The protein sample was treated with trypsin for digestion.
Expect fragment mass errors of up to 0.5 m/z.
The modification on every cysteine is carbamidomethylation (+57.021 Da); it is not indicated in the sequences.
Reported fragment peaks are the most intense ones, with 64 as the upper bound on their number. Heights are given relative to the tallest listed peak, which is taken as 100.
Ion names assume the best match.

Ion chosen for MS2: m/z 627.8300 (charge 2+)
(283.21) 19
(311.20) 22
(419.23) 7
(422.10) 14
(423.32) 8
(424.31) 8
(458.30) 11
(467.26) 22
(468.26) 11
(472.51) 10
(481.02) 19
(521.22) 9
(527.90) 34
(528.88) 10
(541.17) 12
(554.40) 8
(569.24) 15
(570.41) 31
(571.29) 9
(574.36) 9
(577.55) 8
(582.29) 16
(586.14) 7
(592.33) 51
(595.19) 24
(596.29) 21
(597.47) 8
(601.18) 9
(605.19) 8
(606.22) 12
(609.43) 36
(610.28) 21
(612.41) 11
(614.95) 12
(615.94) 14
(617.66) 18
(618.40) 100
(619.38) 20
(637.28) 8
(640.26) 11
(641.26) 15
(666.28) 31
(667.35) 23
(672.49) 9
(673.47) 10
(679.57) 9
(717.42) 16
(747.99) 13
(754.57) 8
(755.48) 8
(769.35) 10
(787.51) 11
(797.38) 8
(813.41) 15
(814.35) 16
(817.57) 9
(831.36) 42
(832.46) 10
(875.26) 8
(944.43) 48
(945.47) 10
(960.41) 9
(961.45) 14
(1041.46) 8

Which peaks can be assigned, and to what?
y4+ at 458.30; y5+ at 618.40; y6+ at 717.42; y7+ at 831.36; y8+ at 944.43; y9++ at 554.40; b2+ at 311.20; b3+ at 424.31; b5+ at 637.28; b6+ at 797.38; y7-H2O+ at 813.41; b4-NH3+ at 521.22; a2+ at 283.21; y7+ M+1 at 832.46; y8+ M+1 at 945.47

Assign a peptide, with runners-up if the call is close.
FYLNVCTPLK (0.99)

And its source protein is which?
Cation-independent mannose-6-phosphate receptor (CGI_10023625, K1R1I2), residues 790 to 799; number of other genes with the same peptide: 1.

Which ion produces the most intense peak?
m/z 618.40 is due to y5+, that is, the last 5 residues (CTPLK), charge 1+.